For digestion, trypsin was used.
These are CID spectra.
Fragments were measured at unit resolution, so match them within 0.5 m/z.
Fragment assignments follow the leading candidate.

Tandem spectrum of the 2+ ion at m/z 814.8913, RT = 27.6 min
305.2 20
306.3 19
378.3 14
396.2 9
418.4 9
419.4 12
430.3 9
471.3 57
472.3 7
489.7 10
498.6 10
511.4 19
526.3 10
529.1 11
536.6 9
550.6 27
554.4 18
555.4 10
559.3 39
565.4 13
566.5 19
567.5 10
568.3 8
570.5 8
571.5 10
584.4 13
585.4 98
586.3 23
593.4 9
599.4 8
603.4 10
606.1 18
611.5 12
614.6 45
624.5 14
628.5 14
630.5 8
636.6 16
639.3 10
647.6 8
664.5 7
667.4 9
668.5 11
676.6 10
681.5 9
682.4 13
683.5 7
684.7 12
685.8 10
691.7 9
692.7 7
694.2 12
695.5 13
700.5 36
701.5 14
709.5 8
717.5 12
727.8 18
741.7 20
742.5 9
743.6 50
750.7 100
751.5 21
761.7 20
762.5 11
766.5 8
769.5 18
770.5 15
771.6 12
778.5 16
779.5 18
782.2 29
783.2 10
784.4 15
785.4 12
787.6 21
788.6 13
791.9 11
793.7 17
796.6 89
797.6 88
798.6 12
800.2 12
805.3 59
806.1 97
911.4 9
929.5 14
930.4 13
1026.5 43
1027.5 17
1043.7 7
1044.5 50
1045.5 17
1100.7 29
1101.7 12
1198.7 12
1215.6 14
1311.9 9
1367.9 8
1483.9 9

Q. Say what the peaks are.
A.
mz,ion
585.4,y5+
700.5,y6+
1043.7,y9+
1100.7,y10+
1215.6,y11+
750.7,y14++
586.3,b6+
929.5,b9+
1044.5,b10+
471.3,y4-NH3+
599.4,y11-H2O++
396.2,b4-H2O+
911.4,b9-H2O+
682.4,b7-NH3+ or y6-H2O+
1026.5,b10-H2O+ or y9-NH3+
806.1,p-H2O++
472.3,y4-NH3+ M+1
701.5,y6+ M+1
1045.5,b10+ M+1
1101.7,y10+ M+1

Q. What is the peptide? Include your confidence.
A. EGKVDGLDDDPLNNK [99%]

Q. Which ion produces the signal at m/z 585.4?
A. m/z 585.4 = y5+; the last 5 residues (PLNNK), charge 1+.